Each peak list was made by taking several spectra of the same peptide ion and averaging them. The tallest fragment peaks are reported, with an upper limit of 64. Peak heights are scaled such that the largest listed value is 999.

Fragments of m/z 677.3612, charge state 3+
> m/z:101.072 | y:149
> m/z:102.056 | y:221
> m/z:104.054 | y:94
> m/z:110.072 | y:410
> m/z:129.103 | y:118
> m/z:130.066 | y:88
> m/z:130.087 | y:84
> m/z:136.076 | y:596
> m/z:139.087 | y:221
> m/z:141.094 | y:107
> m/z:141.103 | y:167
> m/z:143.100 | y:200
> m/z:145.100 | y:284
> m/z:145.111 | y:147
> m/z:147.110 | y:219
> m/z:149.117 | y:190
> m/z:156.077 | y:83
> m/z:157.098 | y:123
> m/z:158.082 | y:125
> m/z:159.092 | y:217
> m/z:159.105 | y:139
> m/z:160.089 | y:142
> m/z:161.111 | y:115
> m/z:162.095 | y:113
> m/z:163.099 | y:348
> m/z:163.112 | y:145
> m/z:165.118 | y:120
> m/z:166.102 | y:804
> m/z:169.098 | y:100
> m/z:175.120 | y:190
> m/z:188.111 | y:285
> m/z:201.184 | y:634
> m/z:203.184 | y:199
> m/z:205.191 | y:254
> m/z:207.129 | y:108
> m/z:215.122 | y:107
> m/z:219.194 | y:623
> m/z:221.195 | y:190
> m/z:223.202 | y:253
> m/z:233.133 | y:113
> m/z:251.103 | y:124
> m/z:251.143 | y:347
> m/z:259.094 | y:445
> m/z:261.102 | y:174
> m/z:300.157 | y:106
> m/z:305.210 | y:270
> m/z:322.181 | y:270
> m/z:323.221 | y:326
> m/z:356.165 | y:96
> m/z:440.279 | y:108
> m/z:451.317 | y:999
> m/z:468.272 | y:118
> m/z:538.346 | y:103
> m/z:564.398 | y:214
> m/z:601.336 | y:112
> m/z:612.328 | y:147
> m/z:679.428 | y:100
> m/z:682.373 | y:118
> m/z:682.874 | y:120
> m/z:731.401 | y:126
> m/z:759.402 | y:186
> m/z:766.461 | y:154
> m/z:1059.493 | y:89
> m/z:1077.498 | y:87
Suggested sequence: [+304.2054]-YSGFLN[+0.9840]NYSDLK[+304.2054] (prob. 55%) or [+304.2054]-YSGFLNN[+0.9840]YSDLK[+304.2054] (prob. 45%)
Same sequence; the site is what is uncertain.
Organism: Escherichia coli
Peak identities under the best match: {"y1 +K[+304.2054]": 451.32, "y2 +L": 564.40, "y3 +D": 679.43, "y4 +S": 766.46, "b1 +[+304.2054]-Y": 468.27, "b3 +SG": 612.33, "b4 +F": 759.40, "a1": 440.28, "a4": 731.40, "immonium Y": 136.08, "tag ion": 305.21}

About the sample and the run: Sample from Escherichia coli. The fragments were produced by HCD.